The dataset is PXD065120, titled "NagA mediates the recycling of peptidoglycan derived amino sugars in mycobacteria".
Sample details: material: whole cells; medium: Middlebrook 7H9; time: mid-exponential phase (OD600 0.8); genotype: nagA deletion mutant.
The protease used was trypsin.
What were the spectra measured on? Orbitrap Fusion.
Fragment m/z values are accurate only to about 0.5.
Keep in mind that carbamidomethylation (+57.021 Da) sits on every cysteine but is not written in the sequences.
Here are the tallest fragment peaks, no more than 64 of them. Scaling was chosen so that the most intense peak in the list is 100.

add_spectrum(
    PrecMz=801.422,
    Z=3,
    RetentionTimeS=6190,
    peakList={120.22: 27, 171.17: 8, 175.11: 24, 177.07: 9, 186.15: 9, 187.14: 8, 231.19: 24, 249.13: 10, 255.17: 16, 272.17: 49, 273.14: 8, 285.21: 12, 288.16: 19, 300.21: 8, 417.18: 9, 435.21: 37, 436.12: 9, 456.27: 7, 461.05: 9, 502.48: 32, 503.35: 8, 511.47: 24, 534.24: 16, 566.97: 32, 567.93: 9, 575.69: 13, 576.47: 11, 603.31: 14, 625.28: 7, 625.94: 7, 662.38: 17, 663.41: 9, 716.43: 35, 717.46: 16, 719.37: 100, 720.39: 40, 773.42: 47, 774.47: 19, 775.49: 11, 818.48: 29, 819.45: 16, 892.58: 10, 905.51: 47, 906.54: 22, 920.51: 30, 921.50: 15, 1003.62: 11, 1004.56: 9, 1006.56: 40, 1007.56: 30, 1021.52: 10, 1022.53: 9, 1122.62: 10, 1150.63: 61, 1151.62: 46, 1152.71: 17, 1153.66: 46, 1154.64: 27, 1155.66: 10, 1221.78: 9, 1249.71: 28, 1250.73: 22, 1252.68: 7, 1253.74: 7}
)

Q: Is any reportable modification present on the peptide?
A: Nope.

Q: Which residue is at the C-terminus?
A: Arginine [R].

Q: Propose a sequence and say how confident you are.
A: RVAEFLGFTEVFTSVGQVYPR
Probability correct: 0.99

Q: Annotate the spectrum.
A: 175.11 -> y1; 272.17 -> y2; 435.21 -> y3; 534.24 -> y4; 662.38 -> y5; 719.37 -> y6; 818.48 -> y7; 905.51 -> y8; 1006.56 -> y9; 1153.66 -> y10; 1252.68 -> y11; 456.27 -> b4; 603.31 -> b5; 716.43 -> b6; 773.42 -> b7; 920.51 -> b8; 461.05 -> b8 2+; 1021.52 -> b9; 511.47 -> b9 2+; 1150.63 -> b10; 575.69 -> b10 2+; 1249.71 -> b11; 625.28 -> b11 2+; 255.17 -> y2-NH3; 417.18 -> y3-H2O; 1003.62 -> b9-H2O; 566.97 -> b10-H2O 2+; 120.22 -> F immonium; 436.12 -> y3 isotope; 663.41 -> y5 isotope; 717.46 -> b6 isotope; 720.39 -> y6 isotope; 774.47 -> b7 isotope; 819.45 -> y7 isotope; 906.54 -> y8 isotope; 921.50 -> b8 isotope; 1007.56 -> y9 isotope; 1151.62 -> b10 isotope; 1154.64 -> y10 isotope; 1250.73 -> b11 isotope; 1253.74 -> y11 isotope

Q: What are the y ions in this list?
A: y1, y2, y3, y4, y5, y6, y7, y8, y9, y10 and y11.